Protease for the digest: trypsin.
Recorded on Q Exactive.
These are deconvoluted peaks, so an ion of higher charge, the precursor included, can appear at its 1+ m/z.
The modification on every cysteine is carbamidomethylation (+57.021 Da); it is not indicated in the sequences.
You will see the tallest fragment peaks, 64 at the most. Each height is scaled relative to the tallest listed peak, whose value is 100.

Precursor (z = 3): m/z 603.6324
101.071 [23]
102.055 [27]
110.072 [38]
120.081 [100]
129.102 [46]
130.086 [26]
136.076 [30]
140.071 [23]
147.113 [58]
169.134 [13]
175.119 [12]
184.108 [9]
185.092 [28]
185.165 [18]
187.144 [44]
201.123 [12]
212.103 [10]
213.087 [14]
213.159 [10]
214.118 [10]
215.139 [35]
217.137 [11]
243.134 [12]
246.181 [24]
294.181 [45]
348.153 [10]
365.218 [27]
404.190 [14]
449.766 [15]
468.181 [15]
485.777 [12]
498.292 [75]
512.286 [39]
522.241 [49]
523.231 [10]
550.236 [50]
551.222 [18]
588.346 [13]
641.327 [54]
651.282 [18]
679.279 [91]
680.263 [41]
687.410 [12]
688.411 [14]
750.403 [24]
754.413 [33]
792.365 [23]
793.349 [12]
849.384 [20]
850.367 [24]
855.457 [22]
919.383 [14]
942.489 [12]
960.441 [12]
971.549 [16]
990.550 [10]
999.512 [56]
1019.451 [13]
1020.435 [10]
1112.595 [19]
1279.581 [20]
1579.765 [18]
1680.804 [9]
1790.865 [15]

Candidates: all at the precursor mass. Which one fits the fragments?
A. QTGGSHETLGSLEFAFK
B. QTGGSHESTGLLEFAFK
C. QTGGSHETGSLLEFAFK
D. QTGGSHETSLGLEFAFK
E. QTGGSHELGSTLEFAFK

E - QTGGSHELGSTLEFAFK.

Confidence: high, 99%
Peak identities: 147.113: y1, 294.181: y2, 365.218: y3, 512.286: y4, 641.327: y5, 754.413: y6, 855.457: y7, 942.489: y8, 999.512: y9, 1112.595: y10, 1579.765: y15, 1680.804: y16, 129.102: y1-18, 130.086: y1-17, 212.103: b2-18, 213.087: b2-17, 550.236: b6-18, 551.222: b6-17, 679.279: b7-18, 680.263: b7-17, 792.365: b8-18, 793.349: b8-17, 849.384: b9-18, 850.367: b9-17, 1279.581: b13-18, 101.071: a1, 187.144: int(TL-28), 215.139: int(TL), 243.134: int(EL), 348.153: int(EFA), 102.055: E immonium, 110.072: H immonium, 120.081: F immonium